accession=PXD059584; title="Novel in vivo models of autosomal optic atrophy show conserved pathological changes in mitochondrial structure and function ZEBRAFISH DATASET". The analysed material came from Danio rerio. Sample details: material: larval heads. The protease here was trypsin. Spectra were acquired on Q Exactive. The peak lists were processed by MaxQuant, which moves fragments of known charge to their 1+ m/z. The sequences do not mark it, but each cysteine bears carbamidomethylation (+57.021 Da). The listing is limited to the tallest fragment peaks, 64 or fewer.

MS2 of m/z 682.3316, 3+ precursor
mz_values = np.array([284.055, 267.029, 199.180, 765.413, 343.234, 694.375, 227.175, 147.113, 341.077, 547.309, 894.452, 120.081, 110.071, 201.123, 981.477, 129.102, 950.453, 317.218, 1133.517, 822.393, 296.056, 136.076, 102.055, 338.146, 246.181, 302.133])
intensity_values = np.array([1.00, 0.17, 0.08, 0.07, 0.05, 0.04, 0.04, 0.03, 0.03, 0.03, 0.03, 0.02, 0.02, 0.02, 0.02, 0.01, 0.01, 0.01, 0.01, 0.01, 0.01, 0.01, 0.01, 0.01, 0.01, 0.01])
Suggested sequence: LLEAHEEQNSEAFTEAVK
Posterior probability: 99%
Other candidates: -
Modifications: none; Chemical formula: C88H137N23O33; Mass error: -0.9 ppm; Explained intensity: 27%; Bonds covered: 11 of 17; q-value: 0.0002; Protein: Zgc:112161 (napba, Q502J1); Observed mass: 2043.973 Da
Peak assignments:
immonium E: 102.055
immonium H: 110.071
immonium F: 120.081
y1-H2O: 129.102
y1: 147.113
a2: 199.180
b2: 227.175
y2: 246.181
internal TEA: 302.133
y3: 317.218
internal EAH: 338.146
y5: 547.309
y6: 694.375
y7: 765.413
b7: 822.393
y8: 894.452
b8: 950.453
y9: 981.477
b10-H2O: 1133.517